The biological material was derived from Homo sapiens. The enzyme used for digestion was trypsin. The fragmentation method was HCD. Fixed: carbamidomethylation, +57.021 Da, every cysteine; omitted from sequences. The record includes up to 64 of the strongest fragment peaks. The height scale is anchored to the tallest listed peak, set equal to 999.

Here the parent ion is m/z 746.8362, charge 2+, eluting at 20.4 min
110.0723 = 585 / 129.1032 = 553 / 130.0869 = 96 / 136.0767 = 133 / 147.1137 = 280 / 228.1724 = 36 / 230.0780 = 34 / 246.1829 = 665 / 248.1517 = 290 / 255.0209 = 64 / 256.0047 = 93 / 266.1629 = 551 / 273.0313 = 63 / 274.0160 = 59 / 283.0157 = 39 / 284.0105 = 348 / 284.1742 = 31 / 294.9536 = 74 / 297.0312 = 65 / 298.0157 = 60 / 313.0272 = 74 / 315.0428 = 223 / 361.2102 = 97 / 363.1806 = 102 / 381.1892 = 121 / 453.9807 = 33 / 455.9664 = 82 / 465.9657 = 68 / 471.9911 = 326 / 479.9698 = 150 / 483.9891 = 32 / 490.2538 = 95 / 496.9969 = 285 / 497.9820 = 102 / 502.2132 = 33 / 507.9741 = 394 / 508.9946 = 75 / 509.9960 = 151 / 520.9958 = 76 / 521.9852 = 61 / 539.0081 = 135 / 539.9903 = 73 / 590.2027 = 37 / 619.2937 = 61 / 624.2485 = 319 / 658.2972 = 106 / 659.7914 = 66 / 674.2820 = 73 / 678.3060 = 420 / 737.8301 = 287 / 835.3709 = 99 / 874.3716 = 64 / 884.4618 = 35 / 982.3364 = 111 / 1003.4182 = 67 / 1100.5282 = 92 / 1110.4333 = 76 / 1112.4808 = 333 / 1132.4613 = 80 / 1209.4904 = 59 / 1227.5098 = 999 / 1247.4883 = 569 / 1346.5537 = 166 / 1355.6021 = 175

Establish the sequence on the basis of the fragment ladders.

Given a precursor m/z of 746.8362 and a charge of 2+, the neutral mass equals 1491.658 Da.

y ladder, starting at 19.018 for water plus a proton, read from the C-terminus:
y1 147.1137: +128.0959 = K
y2 246.1829: +99.0692 = V
y3 361.2102: +115.0273 = D
y4 490.2538: +129.0436 = E
y5 619.2937: +129.0399 = E
y7 835.3709: +216.0772 = a gap (could be D + T, or E + S, in either order)
y(n) 1112.4808: +277.1099 = a gap (could be N + Y, in either order)
y(n) 1227.5098: +115.0290 = D
y(n) 1355.6021: +128.0923 = K
From the final y ion to the full peptide (MH+): 137.06 = H

b ladder, starting at 1.007 for a proton, read from the N-terminus:
b2 266.1629: +265.1556 = a gap (could be H + K, in either order)
b3 381.1892: +115.0263 = D
b(n) 658.2972: +277.1080 = a gap (could be N + Y, in either order)
b(n) 874.3716: +216.0744 = a gap (could be D + T, or E + S, in either order)
b(n) 1003.4182: +129.0466 = E
b(n) 1132.4613: +129.0431 = E
b(n) 1247.4883: +115.0270 = D
b(n) 1346.5537: +99.0654 = V
Delta (MH+ - H2O - last b): 128.10 = K

What the steps support is HKD<277.1080><216.0744>EEDVK; they leave the rest open.

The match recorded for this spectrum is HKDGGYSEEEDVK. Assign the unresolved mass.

277.1080: GGY, 277.106 by calculation
216.0744: SE, 216.075 by calculation
Peptide mass: 1491.648 Da (calculated).

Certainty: very strong, 99%
Peak identities: 110.07 [immonium H], 129.10 [y1-H2O], 130.09 [y1-NH3], 136.08 [immonium Y], 147.11 [y1], 228.17 [y2-H2O], 230.08 [int. DGG], 246.18 [y2], 248.15 [b2-H2O], 266.16 [b2], 361.21 [y3], 363.18 [b3-H2O], 381.19 [b3], 490.25 [y4], 502.21 [b9++], 619.29 [y5], 624.25 [b11++], 658.30 [b6], 678.31 [y12++], 737.83 [precursor-H2O++], 835.37 [y7], 874.37 [b8], 1003.42 [b9], 1112.48 [y10], 1132.46 [b10], 1209.49 [y11-H2O], 1227.51 [y11], 1247.49 [b11], 1346.55 [b12], 1355.60 [y12]